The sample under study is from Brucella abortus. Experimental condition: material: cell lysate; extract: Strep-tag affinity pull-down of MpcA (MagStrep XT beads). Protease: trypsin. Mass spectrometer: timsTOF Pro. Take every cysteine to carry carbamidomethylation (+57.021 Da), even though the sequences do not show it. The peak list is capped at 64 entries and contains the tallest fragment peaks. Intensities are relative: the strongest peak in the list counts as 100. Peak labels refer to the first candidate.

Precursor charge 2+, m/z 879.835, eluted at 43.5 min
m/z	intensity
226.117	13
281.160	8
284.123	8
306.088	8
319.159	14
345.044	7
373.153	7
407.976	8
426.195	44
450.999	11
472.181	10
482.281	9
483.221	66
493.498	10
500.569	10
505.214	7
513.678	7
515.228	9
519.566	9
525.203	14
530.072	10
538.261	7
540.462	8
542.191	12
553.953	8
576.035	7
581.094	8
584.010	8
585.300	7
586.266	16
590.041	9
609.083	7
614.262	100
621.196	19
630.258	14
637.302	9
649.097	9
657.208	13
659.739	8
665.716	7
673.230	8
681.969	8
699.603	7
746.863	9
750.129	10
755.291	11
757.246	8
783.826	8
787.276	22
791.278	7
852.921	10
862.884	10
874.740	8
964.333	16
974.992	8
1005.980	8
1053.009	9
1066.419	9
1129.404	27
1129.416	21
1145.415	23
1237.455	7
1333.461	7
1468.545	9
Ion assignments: y5 at 542.19; y6 +M at 673.23; y8 +GG at 787.28; y12 at 1145.42; y14 +GM at 1333.46; b5 at 426.20; b6 +G at 483.22; b7 +M at 614.26; a7 at 586.27; internal PAG at 226.12
Call: DAAPAGMPGGM[+15.9949]GGMGGM[+15.9949]DF, 60% / DAAPAGM[+15.9949]PGGMGGMGGM[+15.9949]DF, 25% / anything else, 15%
Same sequence; the site is what is uncertain.